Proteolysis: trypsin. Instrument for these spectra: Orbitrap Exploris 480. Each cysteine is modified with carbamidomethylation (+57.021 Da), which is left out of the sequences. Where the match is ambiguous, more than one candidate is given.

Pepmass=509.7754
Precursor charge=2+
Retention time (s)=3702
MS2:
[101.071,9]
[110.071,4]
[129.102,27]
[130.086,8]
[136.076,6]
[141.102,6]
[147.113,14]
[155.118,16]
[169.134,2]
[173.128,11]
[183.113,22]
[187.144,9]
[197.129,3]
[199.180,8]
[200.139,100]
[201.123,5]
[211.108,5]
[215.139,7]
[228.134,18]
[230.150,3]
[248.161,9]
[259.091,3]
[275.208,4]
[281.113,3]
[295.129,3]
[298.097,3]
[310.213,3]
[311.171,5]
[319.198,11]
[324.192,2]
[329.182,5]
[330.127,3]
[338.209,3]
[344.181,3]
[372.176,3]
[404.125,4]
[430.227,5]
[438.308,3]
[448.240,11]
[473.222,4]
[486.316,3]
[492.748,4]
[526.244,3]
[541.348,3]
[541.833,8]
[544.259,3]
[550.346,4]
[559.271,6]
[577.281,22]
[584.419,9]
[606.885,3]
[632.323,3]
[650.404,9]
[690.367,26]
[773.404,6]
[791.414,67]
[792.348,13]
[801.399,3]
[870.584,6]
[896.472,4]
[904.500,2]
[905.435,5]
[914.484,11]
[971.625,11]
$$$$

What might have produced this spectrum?
1. NLTIEEATK 99%

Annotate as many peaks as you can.
  200.14 a2
  791.41 y7
  129.10 y1-H2O
  690.37 y6
  577.28 y5
  228.13 b2
  147.11 y1
  448.24 y4
  319.20 y3
  248.16 y2
  187.14 LT-CO internal
  130.09 y1-NH3
  215.14 LT internal
  559.27 y5-H2O
  773.40 y7-H2O
  329.18 b3
  211.11 b2-NH3
  430.23 y4-H2O
  311.17 b3-H2O
  473.22 TIEE internal
  330.13 EEA internal
  230.15 y2-H2O
  259.09 EE internal
  344.18 TIE internal
  197.13 LT-H2O internal
  372.18 IEE internal
  904.50 y8

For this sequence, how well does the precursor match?
The deviation from the calculated m/z of 509.7744 is +2.0 ppm.

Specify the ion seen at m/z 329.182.
The annotation at m/z 329.182 is b3, which stands for the first 3 residues (NLT), charge 1+.

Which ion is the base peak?
The peak at m/z 200.139 is the ion a2, which here means the first 2 residues (NL), charge 1+, minus CO.